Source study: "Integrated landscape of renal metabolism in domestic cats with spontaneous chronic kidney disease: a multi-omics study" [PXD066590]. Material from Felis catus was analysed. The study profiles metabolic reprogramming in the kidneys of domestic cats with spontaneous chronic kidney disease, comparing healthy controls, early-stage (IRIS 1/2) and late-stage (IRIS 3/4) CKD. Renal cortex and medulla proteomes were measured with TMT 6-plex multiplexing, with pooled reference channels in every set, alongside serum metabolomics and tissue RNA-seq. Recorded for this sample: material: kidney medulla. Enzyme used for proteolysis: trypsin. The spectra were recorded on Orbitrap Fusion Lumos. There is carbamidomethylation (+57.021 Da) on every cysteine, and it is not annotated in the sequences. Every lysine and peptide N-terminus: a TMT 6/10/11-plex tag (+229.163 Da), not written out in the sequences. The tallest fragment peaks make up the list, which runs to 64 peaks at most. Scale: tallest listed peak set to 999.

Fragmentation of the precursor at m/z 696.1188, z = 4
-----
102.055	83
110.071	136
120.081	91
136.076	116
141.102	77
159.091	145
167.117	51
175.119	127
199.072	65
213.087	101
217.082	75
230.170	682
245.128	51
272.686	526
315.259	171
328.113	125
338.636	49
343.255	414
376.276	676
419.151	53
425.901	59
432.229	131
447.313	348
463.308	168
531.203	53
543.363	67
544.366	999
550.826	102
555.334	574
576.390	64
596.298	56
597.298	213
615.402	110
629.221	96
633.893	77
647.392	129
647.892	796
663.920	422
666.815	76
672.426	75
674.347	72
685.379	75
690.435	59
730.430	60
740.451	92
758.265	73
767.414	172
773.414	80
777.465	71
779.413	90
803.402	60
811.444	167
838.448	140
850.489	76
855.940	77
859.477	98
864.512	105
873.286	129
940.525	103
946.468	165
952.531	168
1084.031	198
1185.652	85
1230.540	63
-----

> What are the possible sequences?
IPDPDAVKPDDWDEDAPAK
Estimated confidence: secure

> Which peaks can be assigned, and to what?
mz,ion
102.06,immonium E
159.09,immonium W
213.09,internal-PD
230.17,cleaved tag
272.69,y3²⁺
315.26,a1
328.11,internal-DPD
343.26,b1
376.28,y1
447.31,y2
544.37,y3
555.33,b3
615.40,y4
629.22,internal-PDDWD
647.89,b8²⁺
730.43,y5
740.45,internal-PDAVK
758.27,internal-PDDWDE
767.41,b5
811.44,b11²⁺
838.45,b6
859.48,y6
1084.03,b15²⁺

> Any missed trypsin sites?
None.

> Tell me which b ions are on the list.
b1, b3, b5, b6, b8, b11 and b15.